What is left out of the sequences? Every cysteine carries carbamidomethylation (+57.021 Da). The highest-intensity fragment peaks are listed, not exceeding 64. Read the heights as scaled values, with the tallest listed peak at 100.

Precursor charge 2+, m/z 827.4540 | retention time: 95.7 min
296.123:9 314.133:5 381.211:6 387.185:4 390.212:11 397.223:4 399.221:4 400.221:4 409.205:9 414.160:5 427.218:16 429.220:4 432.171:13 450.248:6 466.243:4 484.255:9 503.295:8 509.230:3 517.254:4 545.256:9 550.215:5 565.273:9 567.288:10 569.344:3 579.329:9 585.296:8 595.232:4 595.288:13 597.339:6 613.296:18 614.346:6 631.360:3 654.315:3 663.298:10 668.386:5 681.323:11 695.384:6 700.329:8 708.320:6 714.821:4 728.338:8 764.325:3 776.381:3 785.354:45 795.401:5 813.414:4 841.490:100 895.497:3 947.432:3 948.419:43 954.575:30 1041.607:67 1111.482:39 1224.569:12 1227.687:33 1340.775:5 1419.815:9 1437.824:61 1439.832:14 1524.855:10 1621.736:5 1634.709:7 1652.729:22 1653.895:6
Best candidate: ESPLWSLPLQLGWK
Conf.: 0.99
Next best: none close
Modified residues: none; Molecular formula: C80H120N18O20; Theoretical neutral mass: 1652.8926 Da; Share of listed intensity explained: 56%; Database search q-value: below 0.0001; Residues whose order the peaks leave open: P8-L9, G12-K14
Fragment ions:
| m/z | ion |
|---|---|
| 390.212 | y(3) |
| 503.295 | y(4) |
| 631.360 | y(5) |
| 841.490 | y(7) |
| 954.575 | y(8) |
| 1041.607 | y(9) |
| 1227.687 | y(10) |
| 614.346 | y(10)++ |
| 1340.775 | y(11) |
| 1437.824 | y(12) |
| 1524.855 | y(13) |
| 314.133 | b(3) |
| 427.218 | b(4) |
| 613.296 | b(5) |
| 700.329 | b(6) |
| 813.414 | b(7) |
| 1419.815 | y(12)-H2O |
| 296.123 | b(3)-H2O |
| 409.205 | b(4)-H2O |
| 595.288 | b(5)-H2O |
| 795.401 | b(7)-H2O |
| 399.221 | a(4) |
| 1653.895 | precursor |
| 397.223 | internal PLW |
| 484.255 | internal SPLW |
| 597.339 | internal PLWSL |
| 695.384 | internal PLQLGW |
Another precursor seems to contribute: ASSGEIYYGYDGAFR, 2+, precursor 828.37. Ions: b(5) 432.171, y(4) 450.248, b(6) 545.256, y(5) 565.273, b(7) 708.320, y(6) 728.338, y(7) 785.354, y(8) 948.419, y(9) 1111.482, y(10) 1224.569

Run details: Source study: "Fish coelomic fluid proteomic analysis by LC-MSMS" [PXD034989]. Proteolysis was carried out with trypsin. MS used: timsTOF Pro.